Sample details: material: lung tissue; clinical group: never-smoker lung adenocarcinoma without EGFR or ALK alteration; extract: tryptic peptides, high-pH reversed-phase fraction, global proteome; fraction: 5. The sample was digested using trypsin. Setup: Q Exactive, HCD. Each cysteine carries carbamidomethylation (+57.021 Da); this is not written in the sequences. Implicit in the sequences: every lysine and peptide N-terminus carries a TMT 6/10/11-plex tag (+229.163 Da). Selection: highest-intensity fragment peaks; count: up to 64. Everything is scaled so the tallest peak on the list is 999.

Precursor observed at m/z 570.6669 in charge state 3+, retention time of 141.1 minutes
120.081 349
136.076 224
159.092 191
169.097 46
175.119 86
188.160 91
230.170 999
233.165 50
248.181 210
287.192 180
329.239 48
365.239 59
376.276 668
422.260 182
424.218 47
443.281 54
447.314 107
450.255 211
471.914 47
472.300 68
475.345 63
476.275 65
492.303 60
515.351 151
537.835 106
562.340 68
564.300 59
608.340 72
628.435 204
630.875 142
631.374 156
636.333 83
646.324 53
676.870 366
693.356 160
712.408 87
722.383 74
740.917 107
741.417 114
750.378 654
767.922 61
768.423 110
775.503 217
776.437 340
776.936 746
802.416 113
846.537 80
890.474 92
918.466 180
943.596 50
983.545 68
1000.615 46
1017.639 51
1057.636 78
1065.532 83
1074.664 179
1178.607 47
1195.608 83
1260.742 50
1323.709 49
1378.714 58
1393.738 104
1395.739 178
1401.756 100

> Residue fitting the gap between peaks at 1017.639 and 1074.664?
Between the peaks lies a gap of 57.025, matching glycine (G), for which the residue mass is 57.021.

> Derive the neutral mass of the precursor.
1708.979 Da = 3 × (m/z − 1.00728).

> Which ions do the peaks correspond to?
120.081  immonium F
136.076  immonium Y
159.092  immonium W
169.097  internal PA
230.170  whole tag
287.192  b1
376.276  y1
422.260  a2
450.255  b2
472.300  y6-NH3^2
515.351  y2-NH3
537.835  y8^2
608.340  a3
628.435  y3-NH3
630.875  y9^2
631.374  y9^2 M+1
636.333  b3
693.356  b4
712.408  y10^2
722.383  a5
750.378  b5
775.503  y4-NH3
846.537  y5-NH3
890.474  a7
918.466  b7
943.596  y6-NH3
1000.615  y7-NH3
1017.639  y7
1057.636  y8-NH3
1065.532  b8
1074.664  y8
1260.742  y9

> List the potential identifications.
GYWGGPAFLRK (0.99)

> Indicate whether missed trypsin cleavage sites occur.
n = 1; after R10.

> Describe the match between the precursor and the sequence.
Since the calculated m/z is 570.6679, the error works out to -1.8 ppm.

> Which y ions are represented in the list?
y1, y7, y8, y9 and y10.